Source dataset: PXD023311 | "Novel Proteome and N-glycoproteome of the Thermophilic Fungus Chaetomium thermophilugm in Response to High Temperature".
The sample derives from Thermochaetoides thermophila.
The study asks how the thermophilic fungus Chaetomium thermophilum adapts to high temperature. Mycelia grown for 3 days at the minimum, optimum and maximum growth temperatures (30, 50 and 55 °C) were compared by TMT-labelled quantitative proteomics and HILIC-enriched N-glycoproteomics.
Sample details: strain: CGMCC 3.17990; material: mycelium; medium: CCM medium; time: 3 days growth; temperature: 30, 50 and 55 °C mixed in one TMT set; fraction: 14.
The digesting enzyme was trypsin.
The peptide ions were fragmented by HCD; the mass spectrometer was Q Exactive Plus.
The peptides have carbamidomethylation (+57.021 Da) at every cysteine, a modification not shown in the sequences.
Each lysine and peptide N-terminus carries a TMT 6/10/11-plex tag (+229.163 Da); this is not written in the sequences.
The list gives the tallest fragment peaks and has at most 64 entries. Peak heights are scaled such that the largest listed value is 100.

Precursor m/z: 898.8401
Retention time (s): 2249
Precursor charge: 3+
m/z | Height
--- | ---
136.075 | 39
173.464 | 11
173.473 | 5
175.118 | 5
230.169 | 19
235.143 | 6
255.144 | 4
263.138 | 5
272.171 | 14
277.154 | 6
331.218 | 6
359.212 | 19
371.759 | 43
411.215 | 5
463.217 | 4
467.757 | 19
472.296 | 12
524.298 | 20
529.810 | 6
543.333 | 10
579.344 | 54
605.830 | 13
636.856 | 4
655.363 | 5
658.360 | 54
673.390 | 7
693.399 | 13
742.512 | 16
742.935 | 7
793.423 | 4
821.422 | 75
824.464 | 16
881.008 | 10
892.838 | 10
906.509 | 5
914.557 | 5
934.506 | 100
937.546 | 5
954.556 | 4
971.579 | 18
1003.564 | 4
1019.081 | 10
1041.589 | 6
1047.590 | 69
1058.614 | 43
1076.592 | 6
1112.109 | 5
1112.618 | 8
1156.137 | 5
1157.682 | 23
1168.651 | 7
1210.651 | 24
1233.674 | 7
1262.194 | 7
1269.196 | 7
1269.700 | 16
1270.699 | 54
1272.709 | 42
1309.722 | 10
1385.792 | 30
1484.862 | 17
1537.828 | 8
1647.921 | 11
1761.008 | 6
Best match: ELADYIIYVIDVSGGDKIPR
P(correct): 0.99
Chemical formula: C118[13C]8H202N26[15N]2O36
Calculated monoisotopic mass: 2693.5046 Da
Share of listed intensity explained: 83%
Bond coverage: 17 of 19
From protein: Urease accessory protein ureG-like protein (CTHT_0002190, G0RZ97)
Observed mass: 2693.498 Da
Order taken from the database: G15-D16, K17-I18
Peak annotations: 136.075 [imm Y]; 175.118 [y1]; 230.169 [cleaved tag]; 235.143 [int YV-CO]; 255.144 [y2-NH3]; 263.138 [int YV]; 272.171 [y2]; 277.154 [int YI]; 331.218 [a1]; 359.212 [b1]; 371.759 [y4++]; 463.217 [int LADY]; 472.296 [b2]; 529.810 [y8++]; 543.333 [b3]; 579.344 [y9++]; 636.856 [y10++]; 658.360 [b4]; 693.399 [y11++]; 742.512 [y4]; 742.935 [y12++]; 793.423 [a5]; 821.422 [b5]; 824.464 [y13++]; 881.008 [y14++]; 892.838 [p-H2O+++]; 906.509 [a6]; 914.557 [y6]; 934.506 [b6]; 937.546 [y15++]; 954.556 [y7-NH3]; 971.579 [y7]; 1019.081 [y16++]; 1041.589 [y8-NH3]; 1047.590 [b7]; 1058.614 [y8]; 1076.592 [y17++]; 1112.109 [y18++]; 1112.618 [y18++ isotope]; 1157.682 [y9]; 1168.651 [y19++]; 1210.651 [b8]; 1272.709 [y10]; 1309.722 [b9]; 1385.792 [y11]; 1484.862 [y12]; 1537.828 [b11]; 1647.921 [y13]; 1761.008 [y14]